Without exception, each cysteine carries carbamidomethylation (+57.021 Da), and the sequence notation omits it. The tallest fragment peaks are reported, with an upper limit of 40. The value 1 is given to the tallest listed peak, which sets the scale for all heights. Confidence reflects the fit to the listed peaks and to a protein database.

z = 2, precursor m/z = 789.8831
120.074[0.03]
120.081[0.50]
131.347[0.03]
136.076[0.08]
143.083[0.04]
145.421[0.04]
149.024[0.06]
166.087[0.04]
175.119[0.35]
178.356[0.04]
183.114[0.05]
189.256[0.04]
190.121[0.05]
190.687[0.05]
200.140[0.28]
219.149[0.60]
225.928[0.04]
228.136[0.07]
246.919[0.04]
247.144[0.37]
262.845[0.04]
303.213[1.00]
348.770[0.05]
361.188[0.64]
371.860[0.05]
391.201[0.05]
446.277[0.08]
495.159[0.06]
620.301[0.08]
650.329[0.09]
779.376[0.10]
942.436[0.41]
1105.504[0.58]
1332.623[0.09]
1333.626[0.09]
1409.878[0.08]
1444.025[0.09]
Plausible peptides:
1) FVNIYYETMDKR, probability 0.99
Mass error: -2.0 ppm | Cleavages seen: 8 of 11 | Source protein: NTF2-related export protein 2 (NXT2, Q9NPJ8) | Location: 21-32 | Taxon: Homo sapiens | Observed mass: 1577.752 Da
Explained peaks:
120.081  F immonium
136.076  Y immonium
175.119  y1
200.140  internal-NI-CO
219.149  a2
228.136  internal-NI
247.144  b2
303.213  y2
361.188  b3
650.329  y5
779.376  y6
942.436  y7
1105.504  y8
1332.623  y10
1333.626  y10 iso1

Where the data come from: In terms of species, the sample is from Homo sapiens. Fragmentation was done with HCD.